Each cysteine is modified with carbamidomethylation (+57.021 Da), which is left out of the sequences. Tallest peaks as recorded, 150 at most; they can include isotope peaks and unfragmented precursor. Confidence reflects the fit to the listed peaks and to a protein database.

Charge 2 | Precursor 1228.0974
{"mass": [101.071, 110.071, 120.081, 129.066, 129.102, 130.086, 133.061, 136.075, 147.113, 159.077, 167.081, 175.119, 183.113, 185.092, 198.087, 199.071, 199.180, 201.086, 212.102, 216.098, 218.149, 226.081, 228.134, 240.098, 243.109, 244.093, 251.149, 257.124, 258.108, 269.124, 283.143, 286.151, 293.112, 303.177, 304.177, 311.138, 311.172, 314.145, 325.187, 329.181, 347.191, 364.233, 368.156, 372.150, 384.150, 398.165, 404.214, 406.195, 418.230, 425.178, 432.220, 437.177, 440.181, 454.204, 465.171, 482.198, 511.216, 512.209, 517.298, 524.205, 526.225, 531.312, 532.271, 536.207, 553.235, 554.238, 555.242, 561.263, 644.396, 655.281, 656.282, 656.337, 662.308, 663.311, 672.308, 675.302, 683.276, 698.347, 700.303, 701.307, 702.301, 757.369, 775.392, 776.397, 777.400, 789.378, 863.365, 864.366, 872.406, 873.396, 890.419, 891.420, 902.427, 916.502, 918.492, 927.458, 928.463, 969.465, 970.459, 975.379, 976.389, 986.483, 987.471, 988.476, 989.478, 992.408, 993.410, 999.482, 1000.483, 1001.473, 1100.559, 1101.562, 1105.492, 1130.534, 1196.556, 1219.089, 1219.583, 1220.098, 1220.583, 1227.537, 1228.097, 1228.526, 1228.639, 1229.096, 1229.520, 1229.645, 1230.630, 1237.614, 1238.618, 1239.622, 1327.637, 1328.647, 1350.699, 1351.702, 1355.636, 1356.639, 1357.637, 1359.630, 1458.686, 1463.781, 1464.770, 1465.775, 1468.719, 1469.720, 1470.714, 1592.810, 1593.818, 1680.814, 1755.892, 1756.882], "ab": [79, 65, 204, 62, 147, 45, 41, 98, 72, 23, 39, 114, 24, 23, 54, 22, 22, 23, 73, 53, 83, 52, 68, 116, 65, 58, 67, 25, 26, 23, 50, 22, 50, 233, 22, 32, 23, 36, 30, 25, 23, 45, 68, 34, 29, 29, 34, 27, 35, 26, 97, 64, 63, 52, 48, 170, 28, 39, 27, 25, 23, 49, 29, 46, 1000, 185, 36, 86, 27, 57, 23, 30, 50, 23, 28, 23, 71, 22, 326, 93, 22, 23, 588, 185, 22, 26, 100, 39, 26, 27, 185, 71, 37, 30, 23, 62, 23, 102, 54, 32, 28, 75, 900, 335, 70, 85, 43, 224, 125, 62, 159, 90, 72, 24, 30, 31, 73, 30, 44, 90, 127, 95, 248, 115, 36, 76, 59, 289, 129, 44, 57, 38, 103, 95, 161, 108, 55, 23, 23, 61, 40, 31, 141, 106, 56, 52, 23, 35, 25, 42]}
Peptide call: unidentified
Precursor neutral mass: 2454.180 Da

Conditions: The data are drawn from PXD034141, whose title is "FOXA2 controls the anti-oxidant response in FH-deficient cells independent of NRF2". Organism(s): Mus musculus. Sample details: strain: Fh1-/- clone 1 cell line; material: cells; genotype: Fh1 knockout; time: 48 hours culture; extract: RIME immunoprecipitation, on-bead tryptic digest. Digestion enzyme: trypsin. Acquisition: HCD on Q Exactive HF.